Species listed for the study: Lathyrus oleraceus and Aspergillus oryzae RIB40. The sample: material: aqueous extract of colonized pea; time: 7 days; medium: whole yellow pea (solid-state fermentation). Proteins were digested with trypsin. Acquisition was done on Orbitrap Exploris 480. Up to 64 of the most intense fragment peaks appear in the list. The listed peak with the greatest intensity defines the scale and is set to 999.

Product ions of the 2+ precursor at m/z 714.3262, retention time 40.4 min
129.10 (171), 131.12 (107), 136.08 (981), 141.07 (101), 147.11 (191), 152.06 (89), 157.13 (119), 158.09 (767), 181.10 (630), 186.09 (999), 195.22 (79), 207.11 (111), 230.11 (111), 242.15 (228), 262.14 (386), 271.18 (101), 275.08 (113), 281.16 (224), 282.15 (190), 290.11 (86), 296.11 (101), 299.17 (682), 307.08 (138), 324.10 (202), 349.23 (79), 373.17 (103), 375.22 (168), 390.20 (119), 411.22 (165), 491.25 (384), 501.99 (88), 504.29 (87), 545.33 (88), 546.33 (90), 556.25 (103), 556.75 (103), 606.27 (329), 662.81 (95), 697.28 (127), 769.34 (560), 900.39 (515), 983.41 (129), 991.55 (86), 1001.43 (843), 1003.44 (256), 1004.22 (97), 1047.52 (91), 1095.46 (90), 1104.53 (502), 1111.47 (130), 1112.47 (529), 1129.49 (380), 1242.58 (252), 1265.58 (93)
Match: NALQTMYDTQDK (confidence 99%)
Molecular formula: C59H94N16O23S
Theoretical neutral mass: 1426.6398 Da
Error: -1.4 ppm
Explained intensity: 70%
Backbone bonds with an ion: 10 of 11
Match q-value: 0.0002
Source protein: DNA, SC009 (AO090009000471, Q2UU40)
Observed mass: 1426.638 Da
Residues the ladder does not order: N1-A2
Ions assigned: 147.11: y(1), 262.14: y(2), 390.20: y(3), 491.25: y(4), 606.27: y(5), 769.34: y(6), 900.39: y(7), 1001.43: y(8), 1129.49: y(9), 1242.58: y(10), 186.09: b(2), 299.17: b(3), 129.10: y(1)-18, 373.17: y(3)-17, 983.41: y(8)-18, 1111.47: y(9)-18, 1112.47: y(9)-17, 556.25: y(9)-18^2, 281.16: b(3)-18, 282.15: b(3)-17, 158.09: a(2), 271.18: a(3), 230.11: int. QT, 242.15: int. LQ, 136.08: immonium Y, 556.75: y(9)-18^2 isotope